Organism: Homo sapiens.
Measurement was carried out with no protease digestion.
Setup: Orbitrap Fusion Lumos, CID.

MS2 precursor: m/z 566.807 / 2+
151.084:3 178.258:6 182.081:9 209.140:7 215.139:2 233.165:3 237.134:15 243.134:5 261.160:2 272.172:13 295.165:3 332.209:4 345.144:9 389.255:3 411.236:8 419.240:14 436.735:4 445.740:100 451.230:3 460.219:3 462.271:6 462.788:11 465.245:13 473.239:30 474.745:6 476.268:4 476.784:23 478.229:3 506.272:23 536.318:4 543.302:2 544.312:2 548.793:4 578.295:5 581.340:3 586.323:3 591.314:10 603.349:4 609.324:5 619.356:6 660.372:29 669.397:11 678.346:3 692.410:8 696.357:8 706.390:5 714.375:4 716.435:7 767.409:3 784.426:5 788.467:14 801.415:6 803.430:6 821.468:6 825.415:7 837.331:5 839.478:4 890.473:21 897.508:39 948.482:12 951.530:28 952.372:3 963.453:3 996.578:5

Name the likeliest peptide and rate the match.
1) LAFSQKLYY: 99%

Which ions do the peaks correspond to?
ion	m/z
b8	951.530
b7	788.467
y7	948.482
y2	345.144
y1	182.081
y7(2+)	474.745
y6	801.415
b8(2+)	476.268
y4	586.323
Likely co-fragmented peptide: HVIDVKFLY (2+, m/z 567.32): b2 237.134, y2 295.165, b4 465.245, y5 669.397, b6 692.410, y6 784.426, b7 839.478, y7 897.508, y8 996.578